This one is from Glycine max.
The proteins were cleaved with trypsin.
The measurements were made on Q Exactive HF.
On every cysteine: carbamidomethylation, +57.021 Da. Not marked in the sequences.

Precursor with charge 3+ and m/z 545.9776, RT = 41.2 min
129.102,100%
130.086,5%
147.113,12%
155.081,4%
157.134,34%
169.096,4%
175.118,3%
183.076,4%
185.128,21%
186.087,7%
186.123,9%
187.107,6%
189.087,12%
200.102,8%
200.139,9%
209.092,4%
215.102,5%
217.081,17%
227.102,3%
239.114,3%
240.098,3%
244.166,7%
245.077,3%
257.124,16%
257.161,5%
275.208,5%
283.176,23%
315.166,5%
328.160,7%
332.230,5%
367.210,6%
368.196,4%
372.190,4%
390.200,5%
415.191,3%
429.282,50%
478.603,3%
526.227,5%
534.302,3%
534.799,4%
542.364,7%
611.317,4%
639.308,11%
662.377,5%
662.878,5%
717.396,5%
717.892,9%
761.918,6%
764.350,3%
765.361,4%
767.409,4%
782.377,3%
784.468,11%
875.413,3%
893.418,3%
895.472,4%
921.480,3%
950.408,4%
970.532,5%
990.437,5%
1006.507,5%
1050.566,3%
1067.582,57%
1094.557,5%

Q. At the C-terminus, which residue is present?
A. K (lysine).

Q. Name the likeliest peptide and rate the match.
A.
  IAQGAKPGEGGQLPGKK (secure)

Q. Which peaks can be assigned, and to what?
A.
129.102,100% y1-H2O
130.086,5% y1-NH3
147.113,12% y1
155.081,4% internal PG
157.134,34% a2
169.096,4% unknown
175.118,3% unknown
183.076,4% unknown
185.128,21% b2
186.087,7% internal QG
186.123,9% internal GK
187.107,6% unknown
189.087,12% unknown
200.102,8% internal AQ
200.139,9% internal AK
209.092,4% unknown
215.102,5% unknown
217.081,17% unknown
227.102,3% unknown
239.114,3% unknown
240.098,3% unknown
244.166,7% unknown
245.077,3% unknown
257.124,16% internal AQG
257.161,5% internal GAK
275.208,5% y2
283.176,23% internal KPG
315.166,5% unknown
328.160,7% internal AQGA
332.230,5% y3
367.210,6% unknown
368.196,4% unknown
372.190,4% unknown
390.200,5% unknown
415.191,3% unknown
429.282,50% y4
478.603,3% unknown
526.227,5% internal PGEGGQ
534.302,3% y11++
534.799,4% y11++ isotope
542.364,7% y5
611.317,4% unknown
639.308,11% unknown
662.377,5% y14++
662.878,5% y14++ isotope
717.396,5% y15-H2O++
717.892,9% y15-NH3++
761.918,6% y16++
764.350,3% unknown
765.361,4% unknown
767.409,4% unknown
782.377,3% unknown
784.468,11% y8
875.413,3% unknown
893.418,3% unknown
895.472,4% unknown
921.480,3% unknown
950.408,4% unknown
970.532,5% y10
990.437,5% unknown
1006.507,5% unknown
1050.566,3% y11-NH3
1067.582,57% y11
1094.557,5% b12

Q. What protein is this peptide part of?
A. glutamate synthase (ferredoxin) (GLYMA_03G128300, A0A368UIE4), residues 1066 to 1082; the same sequence is also encoded elsewhere (other genes: 2).